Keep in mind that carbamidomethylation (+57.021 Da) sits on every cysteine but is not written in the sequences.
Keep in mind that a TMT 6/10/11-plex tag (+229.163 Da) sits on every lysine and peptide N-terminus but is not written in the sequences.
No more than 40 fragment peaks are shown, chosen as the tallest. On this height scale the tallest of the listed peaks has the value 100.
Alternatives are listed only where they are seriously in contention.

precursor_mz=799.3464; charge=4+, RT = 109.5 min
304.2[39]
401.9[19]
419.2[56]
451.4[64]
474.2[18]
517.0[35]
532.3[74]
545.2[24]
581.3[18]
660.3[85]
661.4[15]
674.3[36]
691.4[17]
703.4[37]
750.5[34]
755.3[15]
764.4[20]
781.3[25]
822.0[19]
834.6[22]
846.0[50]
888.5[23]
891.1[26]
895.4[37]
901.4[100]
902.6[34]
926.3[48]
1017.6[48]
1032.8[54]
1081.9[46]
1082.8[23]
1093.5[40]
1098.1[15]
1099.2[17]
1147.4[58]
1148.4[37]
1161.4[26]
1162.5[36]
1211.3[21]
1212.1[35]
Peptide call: LMAEQVMEDEFDLDS[+79.9663]DDELQIDER [0.99]
Modifications: phosphorylation on S15
Monoisotopic mass: 3193.3559 Da
Precursor mass error: +0.2 ppm
Bond coverage: 15 of 23
From protein: Histone lysine demethylase PHF8 (PHF8, Q9UPP1)
Residues: 637-660
Precursor neutral mass: 3193.356 Da
Residues whose order the peaks leave open: L1-M2, D9-E10, D14-L19, E23-R24
Ions assigned:
* 304.2 = y2
* 401.9 = b5++
* 419.2 = y3
* 474.2 = b2
* 532.3 = y4
* 545.2 = b3
* 581.3 = b8++
* 660.3 = y5
* 661.4 = y5 13C
* 674.3 = b4
* 755.3 = y12-H2O++ or y6-H2O
* 764.4 = y12++
* 822.0 = y13++
* 834.6 = b12++
* 891.1 = b13++
* 895.4 = y14++
* 901.4 = b6
* 1017.6 = y8 or y16++
* 1081.9 = y17++
* 1098.1 = b17-H3PO4++
* 1147.4 = y18++ or b17++
* 1161.4 = b8
* 1162.5 = b18-H3PO4++

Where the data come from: The origin of the sample is Homo sapiens. The sample: strain: HEK293T; material: cells; extract: phosphopeptide enrichment (Fe-NTA); fraction: 2. The peptides come from proteins digested with trypsin. Acquisition details: instrument Orbitrap Fusion Lumos, fragmentation CID. The fragment scans are low resolution (about ±0.5 m/z).